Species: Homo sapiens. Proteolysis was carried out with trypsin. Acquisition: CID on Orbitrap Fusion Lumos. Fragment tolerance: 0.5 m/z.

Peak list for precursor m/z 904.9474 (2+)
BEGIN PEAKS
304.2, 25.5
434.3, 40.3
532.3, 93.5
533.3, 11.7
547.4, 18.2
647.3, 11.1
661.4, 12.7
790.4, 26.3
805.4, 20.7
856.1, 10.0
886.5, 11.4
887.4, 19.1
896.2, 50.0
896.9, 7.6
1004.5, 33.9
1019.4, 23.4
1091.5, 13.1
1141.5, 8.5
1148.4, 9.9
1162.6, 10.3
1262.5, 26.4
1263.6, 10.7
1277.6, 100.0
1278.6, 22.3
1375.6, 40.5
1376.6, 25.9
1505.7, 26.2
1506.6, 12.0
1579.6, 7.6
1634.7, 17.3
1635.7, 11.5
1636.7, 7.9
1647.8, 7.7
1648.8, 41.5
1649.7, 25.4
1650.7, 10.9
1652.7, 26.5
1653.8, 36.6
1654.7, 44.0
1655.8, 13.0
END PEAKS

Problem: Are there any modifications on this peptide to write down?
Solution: Yes, the peptide has a TMTpro tag on the N-terminus.

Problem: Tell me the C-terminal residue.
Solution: That is arginine (R).

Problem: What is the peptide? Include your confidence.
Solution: (+304.21)-ELNEDVSADVEER (confidence 0.99)

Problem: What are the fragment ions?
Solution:
- 304.2: y(2)
- 434.3: b(1)
- 532.3: y(4)
- 533.3: y(4) 13C
- 547.4: b(2)
- 647.3: y(5)
- 661.4: b(3)
- 790.4: b(4)
- 805.4: y(7)
- 886.5: y(8)-H2O
- 887.4: b(5)-H2O or y(8)-NH3
- 896.2: precursor-H2O^2
- 896.9: precursor-NH3^2
- 1004.5: b(6)
- 1019.4: y(9)
- 1091.5: b(7)
- 1148.4: y(10)
- 1162.6: b(8)
- 1262.5: y(11)
- 1263.6: y(11) 13C
- 1277.6: b(9)
- 1278.6: b(9) 13C
- 1375.6: y(12)
- 1505.7: b(11)
- 1506.6: b(11) 13C
- 1634.7: b(12)
- 1635.7: b(12) 13C

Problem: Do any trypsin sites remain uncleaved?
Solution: No site was missed.

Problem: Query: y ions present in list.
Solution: y2, y4, y5, y7, y9, y10, y11 and y12.

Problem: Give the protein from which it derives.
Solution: Gem-associated protein 5 (GEMIN5, Q8TEQ6), residues 878 to 890.